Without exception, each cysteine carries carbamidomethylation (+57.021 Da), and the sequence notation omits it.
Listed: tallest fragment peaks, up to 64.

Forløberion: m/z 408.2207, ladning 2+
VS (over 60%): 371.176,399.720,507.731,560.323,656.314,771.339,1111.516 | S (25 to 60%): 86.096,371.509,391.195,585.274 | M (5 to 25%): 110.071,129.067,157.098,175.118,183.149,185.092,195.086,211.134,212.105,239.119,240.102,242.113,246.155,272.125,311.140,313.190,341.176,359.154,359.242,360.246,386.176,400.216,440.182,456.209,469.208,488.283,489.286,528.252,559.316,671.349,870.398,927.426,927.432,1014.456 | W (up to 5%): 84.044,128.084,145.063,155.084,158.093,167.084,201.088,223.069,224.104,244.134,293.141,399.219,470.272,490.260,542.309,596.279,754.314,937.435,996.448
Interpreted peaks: [(175.118, "y1 +R"), (246.155, "y2 +A"), (359.242, "y3 +L"), (488.283, "y4 +E"), (559.316, "y5 +A"), (158.093, "y1-17"), (470.272, "y4-18"), (240.102, "b2-17"), (311.140, "b3-17"), (440.182, "b4-17"), (399.219, "parent-18^2"), (84.044, "imm. E-18"), (86.096, "imm. L/I")]
Best candidate: QQAELAR (confidence 99%)
Mods: none | Chemical formula: C33H58N12O12 | Theoretical neutral mass: 814.4297 Da | Share of listed intensity explained: 16% | Bond coverage: 5 of 6 | Source protein: Phakinin (BFSP2, Q28177)

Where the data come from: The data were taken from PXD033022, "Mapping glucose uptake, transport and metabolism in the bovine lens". The sample material stems from Bos taurus. Protease used: trypsin. Data were collected on TripleTOF 5600.